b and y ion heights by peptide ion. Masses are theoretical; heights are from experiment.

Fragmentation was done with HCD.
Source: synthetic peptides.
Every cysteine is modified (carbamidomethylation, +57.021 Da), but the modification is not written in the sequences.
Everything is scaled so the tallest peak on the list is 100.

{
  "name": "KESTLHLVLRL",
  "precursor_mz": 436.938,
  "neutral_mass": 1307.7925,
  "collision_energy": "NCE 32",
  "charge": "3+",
  "x": [132.102,258.145,288.203,345.177,348.687,375.753,401.287,432.295,446.225,454.764,482.819,500.355,526.335,559.309,590.856,613.440,696.367,750.498,863.583,964.630],
  "intensity": [4,4,10,1,21,45,26,9,3,2,5,100,30,21,43,100,9,33,6,2],
  "label": ["y1","b2","y2","b3","b6++","y6++","y3","y7++","b4","b8++","y8++","y4","y9++","b5","y10++","y5","b6","y6","y7","y8"]
}

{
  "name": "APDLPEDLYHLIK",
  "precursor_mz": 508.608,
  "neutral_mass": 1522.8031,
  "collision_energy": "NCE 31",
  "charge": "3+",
  "x": [147.113,169.097,255.674,260.197,284.124,337.205,373.281,393.747,397.208,451.261,494.261,510.340,515.782,564.308,620.850,673.403,678.364,726.890,738.330,786.487,901.514,1030.557,1127.609],
  "intensity": [12,9,5,8,18,6,7,6,8,3,3,11,3,100,16,19,11,4,5,6,12,7,17],
  "label": ["y1","b2","y4++","y2","b3","y5++","y3","y6++","b4","y7++","b5","y4","y8++","y9++","y10++","y5","y11++","y12++","b7","y6","y7","y8","y9"]
}

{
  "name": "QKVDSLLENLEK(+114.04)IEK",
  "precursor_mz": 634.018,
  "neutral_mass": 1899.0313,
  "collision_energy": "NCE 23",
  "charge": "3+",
  "x": [147.113,276.155,336.190,356.229,389.239,392.732,437.256,457.253,494.277,514.275,558.798,570.817,615.340,631.377,635.338,671.372,756.407,760.420,772.912,784.456,812.949,822.446,873.504,877.470,913.499,987.547,1027.542,1116.589],
  "intensity": [32,32,9,12,20,14,12,27,47,36,36,19,48,42,10,31,11,100,17,11,18,37,35,27,16,47,18,35],
  "label": ["y1","y2","b6++","b3","y3","b7++","y6++","b8++","y7++","b9++","y8++","b10++","y9++","y4","b11++","b6","b12++","y5","y12++","b7","b13++","y13++","y6","b14++","b8","y7","b9","y8"]
}

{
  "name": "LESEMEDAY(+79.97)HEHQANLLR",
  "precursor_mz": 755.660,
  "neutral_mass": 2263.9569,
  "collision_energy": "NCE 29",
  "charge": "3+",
  "x": [175.119,243.134,330.166,559.297,586.367,680.812,714.426,716.330,773.844,838.365,851.485,903.885,968.406,980.527,1011.922,1076.444,1117.586],
  "intensity": [6,25,5,5,4,2,2,13,25,28,6,39,13,4,100,11,2],
  "label": ["y1","b2","b3","y9++","y5","y10++","y6","y11++","y12++","y13++","y7","y14++","y15++","y8","y16++","y17++","y9"]
}

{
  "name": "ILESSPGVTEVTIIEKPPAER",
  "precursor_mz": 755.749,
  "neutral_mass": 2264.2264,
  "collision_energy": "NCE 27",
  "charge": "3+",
  "x": [175.119,227.175,356.218,443.250,472.251,530.282,569.304,626.867,684.356,691.388,697.399,741.912,791.446,819.957,826.442,868.483,911.999,939.526,955.515,1020.036,1052.610,1076.578,1153.658,1252.726,1381.769,1482.816],
  "intensity": [3,49,14,4,2,4,30,1,2,2,6,11,3,7,7,100,19,10,33,51,3,6,7,2,2,3],
  "label": ["y1","b2","b3","b4","y4","b5","y5","y11++","b7","y12++","y6","y13++","y14++","y15++","y7","y16++","y17++","y8","y18++","y19++","y9","y20++","y10","y11","y12","y13"]
}

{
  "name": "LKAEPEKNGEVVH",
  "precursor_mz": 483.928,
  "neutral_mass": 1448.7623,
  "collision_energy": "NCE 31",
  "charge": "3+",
  "x": [156.077,242.186,255.145,313.223,354.214,391.711,442.266,484.264,504.759,540.278,548.785,598.320,604.799,654.321,668.361,668.846,782.416,796.456,1008.511,1195.632],
  "intensity": [58,17,12,3,4,6,7,52,100,12,3,4,48,20,6,27,7,3,12,2],
  "label": ["y1","b2","y2","b3","y3","y7++","b4","b9++","y9++","y5","b10++","b11++","y11++","y6","b6","y12++","y7","b7","y9","b11"]
}

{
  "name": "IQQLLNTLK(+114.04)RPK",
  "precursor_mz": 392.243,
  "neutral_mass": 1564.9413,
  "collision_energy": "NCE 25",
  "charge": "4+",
  "x": [147.113,242.150,244.166,321.706,370.208,378.248,400.267,428.772,483.293,485.793,542.335,596.377,598.877,642.405,755.489,856.536],
  "intensity": [10,26,6,3,60,13,7,35,46,100,12,3,3,16,10,2],
  "label": ["y1","b2","y2","y4++","b3","y5++","y3","y6++","b4","y7++","y8++","b5","y9++","y4","y5","y6"]
}

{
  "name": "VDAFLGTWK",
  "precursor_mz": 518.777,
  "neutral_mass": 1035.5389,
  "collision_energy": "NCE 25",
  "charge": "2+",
  "x": [147.113,215.103,286.140,333.192,376.211,411.729,433.208,434.240,491.261,546.292,604.345,751.414,822.451,937.478],
  "intensity": [3,80,32,7,1,3,8,4,43,3,54,41,100,65],
  "label": ["y1","b2","b3","y2","y6++","y7++","b4","y3","y4","b5","y5","y6","y7","y8"]
}

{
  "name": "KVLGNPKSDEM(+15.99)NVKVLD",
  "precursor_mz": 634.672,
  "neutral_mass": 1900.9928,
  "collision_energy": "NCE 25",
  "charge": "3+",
  "x": [134.045,228.171,247.129,341.255,346.197,470.267,474.292,608.306,665.327,695.848,714.861,778.909,781.380,828.443,837.922,884.985,887.456,1165.541],
  "intensity": [5,21,32,11,5,11,16,5,11,16,53,37,26,32,100,11,68,5],
  "label": ["y1","b2","y2","b3","y3","b9++","y4","b11++","b12++","y12++","b13++","b14++","y14++","b15++","y15++","b16++","y16++","y10"]
}